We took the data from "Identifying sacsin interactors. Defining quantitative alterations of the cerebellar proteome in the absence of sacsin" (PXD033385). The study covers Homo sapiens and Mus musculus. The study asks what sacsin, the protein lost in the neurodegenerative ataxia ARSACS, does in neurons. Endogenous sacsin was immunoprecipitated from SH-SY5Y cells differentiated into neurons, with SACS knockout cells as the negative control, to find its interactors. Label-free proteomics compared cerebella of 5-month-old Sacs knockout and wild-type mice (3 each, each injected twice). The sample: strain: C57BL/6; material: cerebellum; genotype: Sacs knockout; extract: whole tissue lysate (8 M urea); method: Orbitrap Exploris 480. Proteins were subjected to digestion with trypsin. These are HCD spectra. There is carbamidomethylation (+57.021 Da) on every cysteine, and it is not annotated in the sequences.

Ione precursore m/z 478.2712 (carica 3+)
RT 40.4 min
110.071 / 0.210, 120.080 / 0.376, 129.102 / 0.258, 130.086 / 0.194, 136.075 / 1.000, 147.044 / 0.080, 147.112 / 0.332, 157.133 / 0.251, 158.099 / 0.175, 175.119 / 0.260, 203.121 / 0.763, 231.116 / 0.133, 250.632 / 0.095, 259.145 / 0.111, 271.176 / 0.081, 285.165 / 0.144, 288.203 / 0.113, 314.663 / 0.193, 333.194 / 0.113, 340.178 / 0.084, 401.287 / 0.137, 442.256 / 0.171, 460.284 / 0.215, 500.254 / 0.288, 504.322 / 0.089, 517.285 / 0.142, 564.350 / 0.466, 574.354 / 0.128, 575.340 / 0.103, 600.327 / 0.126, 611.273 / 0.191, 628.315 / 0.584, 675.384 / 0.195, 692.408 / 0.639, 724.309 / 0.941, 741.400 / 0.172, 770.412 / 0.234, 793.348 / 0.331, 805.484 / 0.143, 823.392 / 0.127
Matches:
1. RQTNQLQYLLR 99%
Mods: none; Chemical formula: C62H105N21O18; Theoretical neutral mass: 1431.7946 Da; Precursor mass error: -2.0 ppm; Matched intensity: 42%; Bonds covered: 8 of 10; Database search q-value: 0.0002; Order taken from the database: R1-Q2, T3-N4
Peak annotations:
110.071 / 0.210 = none, 120.080 / 0.376 = none, 129.102 / 0.258 = none, 130.086 / 0.194 = none, 136.075 / 1.000 = Y immonium, 147.044 / 0.080 = none, 147.112 / 0.332 = none, 157.133 / 0.251 = none, 158.099 / 0.175 = none, 175.119 / 0.260 = y1, 203.121 / 0.763 = none, 231.116 / 0.133 = none, 250.632 / 0.095 = b4 2+, 259.145 / 0.111 = none, 271.176 / 0.081 = y2-NH3, 285.165 / 0.144 = b2, 288.203 / 0.113 = y2, 314.663 / 0.193 = b5 2+, 333.194 / 0.113 = none, 340.178 / 0.084 = none, 401.287 / 0.137 = y3, 442.256 / 0.171 = none, 460.284 / 0.215 = none, 500.254 / 0.288 = b4, 504.322 / 0.089 = none, 517.285 / 0.142 = none, 564.350 / 0.466 = y4, 574.354 / 0.128 = none, 575.340 / 0.103 = none, 600.327 / 0.126 = none, 611.273 / 0.191 = none, 628.315 / 0.584 = b5, 675.384 / 0.195 = y5-NH3, 692.408 / 0.639 = y5, 724.309 / 0.941 = none, 741.400 / 0.172 = b6, 770.412 / 0.234 = none, 793.348 / 0.331 = none, 805.484 / 0.143 = none, 823.392 / 0.127 = none